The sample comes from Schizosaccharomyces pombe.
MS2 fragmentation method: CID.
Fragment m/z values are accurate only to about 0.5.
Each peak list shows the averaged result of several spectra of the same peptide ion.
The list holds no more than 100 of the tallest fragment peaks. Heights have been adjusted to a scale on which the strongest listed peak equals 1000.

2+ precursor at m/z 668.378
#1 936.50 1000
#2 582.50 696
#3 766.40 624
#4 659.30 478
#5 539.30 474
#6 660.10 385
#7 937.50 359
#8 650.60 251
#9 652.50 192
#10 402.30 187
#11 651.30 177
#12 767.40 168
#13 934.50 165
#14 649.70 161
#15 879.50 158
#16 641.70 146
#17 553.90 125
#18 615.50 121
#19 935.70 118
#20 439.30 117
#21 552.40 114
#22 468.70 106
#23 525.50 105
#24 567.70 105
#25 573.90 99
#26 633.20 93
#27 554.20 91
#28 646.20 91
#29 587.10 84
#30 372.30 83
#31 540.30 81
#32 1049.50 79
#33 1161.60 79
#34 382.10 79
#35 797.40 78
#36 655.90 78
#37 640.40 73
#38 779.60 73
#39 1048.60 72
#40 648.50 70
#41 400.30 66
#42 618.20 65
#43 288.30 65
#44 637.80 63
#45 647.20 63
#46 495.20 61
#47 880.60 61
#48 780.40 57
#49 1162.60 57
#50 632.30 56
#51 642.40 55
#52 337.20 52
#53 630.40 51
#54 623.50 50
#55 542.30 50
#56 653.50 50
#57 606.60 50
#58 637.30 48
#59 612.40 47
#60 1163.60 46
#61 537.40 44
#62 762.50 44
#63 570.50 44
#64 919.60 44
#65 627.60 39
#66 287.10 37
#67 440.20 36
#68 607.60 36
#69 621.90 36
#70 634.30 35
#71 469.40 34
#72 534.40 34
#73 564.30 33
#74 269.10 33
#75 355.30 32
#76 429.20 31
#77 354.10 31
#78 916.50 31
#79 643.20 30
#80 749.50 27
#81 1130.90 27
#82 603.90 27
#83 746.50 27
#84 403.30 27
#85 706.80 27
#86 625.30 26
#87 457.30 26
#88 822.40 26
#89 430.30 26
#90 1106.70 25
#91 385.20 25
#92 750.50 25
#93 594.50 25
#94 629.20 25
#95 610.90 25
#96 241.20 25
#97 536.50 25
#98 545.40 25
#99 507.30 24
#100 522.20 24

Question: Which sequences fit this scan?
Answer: TAGGIGINIHNIR
How sure: 99%

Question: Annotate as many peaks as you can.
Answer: 936.50 (y8); 582.50 (y11²⁺); 766.40 (y6); 659.30 (parent-H2O²⁺); 539.30 (y4); 937.50 (y8 13C); 652.50 (y5); 402.30 (y3); 767.40 (y6 13C); 934.50 (b10); 879.50 (y7); 553.90 (y10²⁺); 439.30 (b6-H2O); 552.40 (b7-H2O); 468.70 (y8²⁺); 525.50 (y9²⁺); 372.30 (a5); 540.30 (y4 13C); 1161.60 (b12); 382.10 (b5-H2O); 797.40 (b9); 1048.60 (b11); 400.30 (b5); 288.30 (y2); 880.60 (y7 13C); 1162.60 (b12 13C); 542.30 (a7); 653.50 (y5 13C); 287.10 (b4); 440.20 (b6-H2O 13C); 269.10 (b4-H2O); 429.20 (a6); 916.50 (b10-H2O); 403.30 (y3 13C); 457.30 (b6); 1106.70 (y10); 385.20 (y3-NH3)